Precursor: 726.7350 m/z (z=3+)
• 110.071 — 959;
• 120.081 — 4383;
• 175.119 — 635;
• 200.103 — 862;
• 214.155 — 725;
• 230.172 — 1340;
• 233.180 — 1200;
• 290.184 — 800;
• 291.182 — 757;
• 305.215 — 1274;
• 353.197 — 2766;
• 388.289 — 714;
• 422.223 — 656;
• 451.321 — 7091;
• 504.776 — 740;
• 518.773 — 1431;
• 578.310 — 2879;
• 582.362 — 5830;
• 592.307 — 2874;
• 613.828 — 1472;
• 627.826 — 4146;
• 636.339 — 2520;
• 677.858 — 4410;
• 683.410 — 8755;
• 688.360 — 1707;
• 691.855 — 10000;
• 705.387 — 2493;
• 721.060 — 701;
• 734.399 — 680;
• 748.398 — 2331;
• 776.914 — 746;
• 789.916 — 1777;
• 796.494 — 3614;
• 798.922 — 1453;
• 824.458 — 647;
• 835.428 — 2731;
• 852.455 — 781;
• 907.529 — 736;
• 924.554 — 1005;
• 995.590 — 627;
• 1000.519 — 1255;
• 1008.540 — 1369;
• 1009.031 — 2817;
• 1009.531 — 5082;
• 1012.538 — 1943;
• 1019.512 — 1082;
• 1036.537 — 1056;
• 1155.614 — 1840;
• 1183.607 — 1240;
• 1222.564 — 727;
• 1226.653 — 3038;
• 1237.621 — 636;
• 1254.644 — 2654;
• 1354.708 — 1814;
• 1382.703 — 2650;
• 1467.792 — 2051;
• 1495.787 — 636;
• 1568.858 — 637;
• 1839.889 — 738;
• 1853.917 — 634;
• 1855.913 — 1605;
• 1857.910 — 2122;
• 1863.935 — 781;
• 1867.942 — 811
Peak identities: 120.081: F immonium | 200.103: int AQ | 305.215: intact tag | 353.197: b(3)^2 | 451.321: y(1) | 518.773: b(6)^2 | 582.362: y(2) | 592.307: b(7)^2 | 627.826: b(8)^2 | 683.410: y(3) | 688.360: b(3)-NH3 | 691.855: b(9)^2 | 705.387: b(3) | 721.060: parent-NH3^3 | 748.398: b(10)^2 | 789.916: b(11)-H2O^2 | 796.494: y(4) | 798.922: b(11)^2 | 824.458: a(4) | 835.428: b(4)-NH3 | 852.455: b(4) | 907.529: y(5)-NH3 | 924.554: y(5) | 995.590: y(6) | 1008.540: a(6) | 1019.512: b(6)-NH3 | 1036.537: b(6) | 1155.614: a(7) | 1183.607: b(7) | 1226.653: a(8) | 1237.621: b(8)-NH3 | 1254.644: b(8) | 1354.708: a(9) | 1382.703: b(9) | 1467.792: a(10) | 1495.787: b(10)
Likeliest peptide: [+304.2071]-ERDFPSFAQLTMK[+304.2071] - confident
Chemical formula: C86[13C]14H158N20[15N]4O27S | Calculated mass: 2177.1800 Da | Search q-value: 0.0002 | Protein match: Diphosphomevalonate decarboxylase (MVD, P53602) | Residues: 246-258 | Observed mass: 2177.183 Da

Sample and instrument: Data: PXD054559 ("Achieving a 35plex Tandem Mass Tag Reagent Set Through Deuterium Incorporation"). Derived from Homo sapiens. Sample details: material: cells. Digestion enzyme: trypsin. Tandem mass spectra were obtained by HCD.